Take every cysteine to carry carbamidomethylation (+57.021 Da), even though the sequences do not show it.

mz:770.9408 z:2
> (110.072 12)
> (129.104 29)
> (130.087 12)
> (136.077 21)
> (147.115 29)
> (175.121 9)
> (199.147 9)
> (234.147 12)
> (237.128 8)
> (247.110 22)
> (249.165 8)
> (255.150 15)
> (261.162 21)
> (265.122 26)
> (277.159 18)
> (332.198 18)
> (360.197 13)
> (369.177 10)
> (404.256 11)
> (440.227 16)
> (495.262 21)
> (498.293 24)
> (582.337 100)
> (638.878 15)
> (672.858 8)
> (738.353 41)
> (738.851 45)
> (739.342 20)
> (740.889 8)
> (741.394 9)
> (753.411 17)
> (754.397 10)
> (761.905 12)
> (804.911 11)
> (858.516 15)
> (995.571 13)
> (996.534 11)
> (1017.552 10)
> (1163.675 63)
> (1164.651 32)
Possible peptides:
#1 YTIPAHQNLVTGVK: fairly confident, 90%
Elemental formula: C70H113N19O20
Protein: U4/U6 small nuclear ribonucleoprotein Prp4 (PRPF4, O43172)
Protein positions: 443-456
Measured neutral mass: 1539.867 Da
Peptide ends: one end was not made by the enzyme
Identified fragments:
ion	m/z
H immonium	110.072
y1-H2O	129.104
y1-NH3	130.087
Y immonium	136.077
y1	147.115
a2	237.128
b2-H2O	247.110
b2	265.122
b3-H2O	360.197
y4	404.256
y9^2+	498.293
y11^2+	582.337
y12^2+	638.878
y8	858.516
y9	995.571
y11	1163.675

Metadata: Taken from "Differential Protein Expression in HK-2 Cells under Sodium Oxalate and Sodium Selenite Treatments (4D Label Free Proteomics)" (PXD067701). Source organism: Homo sapiens. Sample conditions: strain: HK-2; material: cells; treatment: sodium oxalate. Proteins were subjected to digestion with trypsin. Instrument and fragmentation method: Q Exactive, HCD.